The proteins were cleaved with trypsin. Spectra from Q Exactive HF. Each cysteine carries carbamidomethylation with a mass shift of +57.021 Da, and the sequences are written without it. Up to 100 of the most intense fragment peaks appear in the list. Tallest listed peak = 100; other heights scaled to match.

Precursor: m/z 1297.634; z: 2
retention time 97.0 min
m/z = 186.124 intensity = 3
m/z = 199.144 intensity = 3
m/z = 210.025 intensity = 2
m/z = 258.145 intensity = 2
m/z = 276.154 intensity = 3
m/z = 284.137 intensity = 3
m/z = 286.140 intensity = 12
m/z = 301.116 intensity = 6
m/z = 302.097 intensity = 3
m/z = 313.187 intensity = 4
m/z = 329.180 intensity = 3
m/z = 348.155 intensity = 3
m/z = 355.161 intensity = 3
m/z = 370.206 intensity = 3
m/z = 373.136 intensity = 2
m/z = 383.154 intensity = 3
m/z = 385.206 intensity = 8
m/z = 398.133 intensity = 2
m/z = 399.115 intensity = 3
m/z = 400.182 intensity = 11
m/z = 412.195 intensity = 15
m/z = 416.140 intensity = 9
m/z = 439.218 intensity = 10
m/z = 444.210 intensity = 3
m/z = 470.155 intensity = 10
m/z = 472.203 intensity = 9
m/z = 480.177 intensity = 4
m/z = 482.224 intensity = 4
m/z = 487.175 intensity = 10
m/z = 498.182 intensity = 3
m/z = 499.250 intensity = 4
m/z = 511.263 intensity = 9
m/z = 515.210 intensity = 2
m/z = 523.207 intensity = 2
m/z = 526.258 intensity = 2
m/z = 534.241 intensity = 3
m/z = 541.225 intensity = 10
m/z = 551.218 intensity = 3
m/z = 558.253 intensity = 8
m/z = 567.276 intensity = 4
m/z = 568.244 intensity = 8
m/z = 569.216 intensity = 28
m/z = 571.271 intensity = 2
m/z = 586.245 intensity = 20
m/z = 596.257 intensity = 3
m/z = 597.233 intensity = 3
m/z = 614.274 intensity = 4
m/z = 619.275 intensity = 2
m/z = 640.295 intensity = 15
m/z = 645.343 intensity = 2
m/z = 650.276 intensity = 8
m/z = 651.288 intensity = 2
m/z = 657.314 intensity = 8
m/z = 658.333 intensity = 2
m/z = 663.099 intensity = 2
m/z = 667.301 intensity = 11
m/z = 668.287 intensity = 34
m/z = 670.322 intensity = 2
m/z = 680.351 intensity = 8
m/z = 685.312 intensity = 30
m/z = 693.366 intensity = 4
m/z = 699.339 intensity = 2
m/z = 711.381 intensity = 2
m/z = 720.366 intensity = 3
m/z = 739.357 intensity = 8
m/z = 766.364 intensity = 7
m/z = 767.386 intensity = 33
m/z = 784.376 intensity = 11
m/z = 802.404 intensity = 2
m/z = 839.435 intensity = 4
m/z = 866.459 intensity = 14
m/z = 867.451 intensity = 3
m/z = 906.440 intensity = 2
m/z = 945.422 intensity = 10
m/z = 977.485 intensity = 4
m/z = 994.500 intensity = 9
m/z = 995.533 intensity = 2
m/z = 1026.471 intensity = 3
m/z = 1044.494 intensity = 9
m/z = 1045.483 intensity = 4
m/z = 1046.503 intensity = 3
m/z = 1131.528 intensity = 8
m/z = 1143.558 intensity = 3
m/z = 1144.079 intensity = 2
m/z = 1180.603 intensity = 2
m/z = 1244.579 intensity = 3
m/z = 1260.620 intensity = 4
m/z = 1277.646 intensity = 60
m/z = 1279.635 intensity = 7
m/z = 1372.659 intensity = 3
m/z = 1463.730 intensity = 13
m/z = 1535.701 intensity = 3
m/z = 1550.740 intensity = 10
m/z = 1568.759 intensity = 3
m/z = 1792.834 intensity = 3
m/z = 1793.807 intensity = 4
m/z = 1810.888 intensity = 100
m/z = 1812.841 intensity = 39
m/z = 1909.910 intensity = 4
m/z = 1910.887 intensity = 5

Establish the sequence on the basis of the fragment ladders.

The precursor m/z of 1297.634 at charge 2+ translates to a neutral mass of 2593.253 Da.

y ions, from the C-terminus, starting at water plus a proton (19.018):
y2 276.154: +257.136 = maybe A + W, or E + K, or R + T; order not shown
y3 439.218: +163.064 = Y
y4 567.276: +128.058 = Q
y5 680.351: +113.075 = L/I
y6 767.386: +87.035 = S
y7 866.459: +99.073 = V
y9 1180.603: +314.144 = maybe Q + W; order not shown
y10 1277.646: +97.043 = P
y11 1463.730: +186.084 = W
y? 1810.888: +347.158 = a gap (residues unknown)
Gap from the last y ion to MH+: 783.37 = a gap (residues unknown)

Stepping through the b ions from the N-terminus, beginning from a proton (1.007):
b2 199.144: +198.137 = maybe V + V
b3 313.187: +114.043 = N
b4 370.206: +57.019 = G
b5 499.250: +129.044 = E
b6 614.274: +115.024 = D
b7 685.312: +71.038 = A
b8 784.376: +99.064 = V
b10 1044.494: +260.118 = maybe L/I + M(+15.99), or P + Y; order not shown
b11 1131.528: +87.034 = S

Together the steps give <198.137>NGEDAV<260.118>SWP<314.144>VSLQY<257.136>, with each open stretch written as its mass. Mass does not tell L from I, so L stands for either.

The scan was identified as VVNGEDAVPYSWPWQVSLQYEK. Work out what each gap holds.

- VV: calculated 198.137, observed 198.137
- PY: calculated 260.116, observed 260.118
- WQ: calculated 314.138, observed 314.144
- EK: calculated 257.138, observed 257.136
Whole peptide: calculated 2593.249 Da, measured 2593.253.

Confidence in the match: near certain, 99%
Assigned peaks: y14 = 1810.89 | y10 = 1277.65 | b7-NH3 = 668.29 | y6 = 767.39 | b7 = 685.31 | internal PWQ = 412.20 | y7 = 866.46 | y11 = 1463.73 | internal DAV = 286.14 | internal VNGE = 400.18 | b8 = 784.38 | b7-H2O = 667.30 | y12 = 1550.74 | y3 = 439.22 | internal NGED = 416.14 | b10 = 1044.49 | internal PWQV = 511.26 | b11 = 1131.53 | y5 = 680.35 | a7 = 657.31 | b8-H2O = 766.36 | internal NGE = 301.12 | b3 = 313.19 | b5 = 499.25 | y4 = 567.28 | y8-NH3 = 977.49 | b6 = 614.27 | b5-NH3 = 482.22 | y10-NH3 = 1260.62 | b6-H2O = 596.26 | b2 = 199.14 | internal PYS = 348.16 | internal GED = 302.10 | internal WP = 284.14 | y2 = 276.15 | b4 = 370.21 | b10-H2O = 1026.47 | internal SLQ = 329.18 | y9 = 1180.60 | internal GEDA = 373.14 | internal PWQVSL = 711.38 | y2-H2O = 258.15